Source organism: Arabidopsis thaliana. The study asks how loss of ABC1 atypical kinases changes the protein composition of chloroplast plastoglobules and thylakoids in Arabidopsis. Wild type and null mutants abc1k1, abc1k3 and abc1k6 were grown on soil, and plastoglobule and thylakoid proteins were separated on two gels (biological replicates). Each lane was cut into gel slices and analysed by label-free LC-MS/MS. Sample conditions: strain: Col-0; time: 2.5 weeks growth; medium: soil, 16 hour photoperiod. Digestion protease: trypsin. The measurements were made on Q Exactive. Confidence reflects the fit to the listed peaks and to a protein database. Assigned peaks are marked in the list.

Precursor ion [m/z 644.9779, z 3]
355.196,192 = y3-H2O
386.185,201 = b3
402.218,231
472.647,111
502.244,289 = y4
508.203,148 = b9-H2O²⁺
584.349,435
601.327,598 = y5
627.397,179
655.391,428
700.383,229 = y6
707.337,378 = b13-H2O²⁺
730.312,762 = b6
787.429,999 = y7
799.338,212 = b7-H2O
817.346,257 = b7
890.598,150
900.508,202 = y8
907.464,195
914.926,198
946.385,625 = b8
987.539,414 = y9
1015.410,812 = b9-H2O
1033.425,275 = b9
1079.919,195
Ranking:
1) RNDNTESESLSVVEEPK | almost certain
Molecular formula: C78H129N23O34
Precursor error: +2.4 ppm
Matched intensity: 76%
Measured neutral mass: 1931.912 Da
Residues the ladder does not order: R1-D3, N4-E6, E14-K17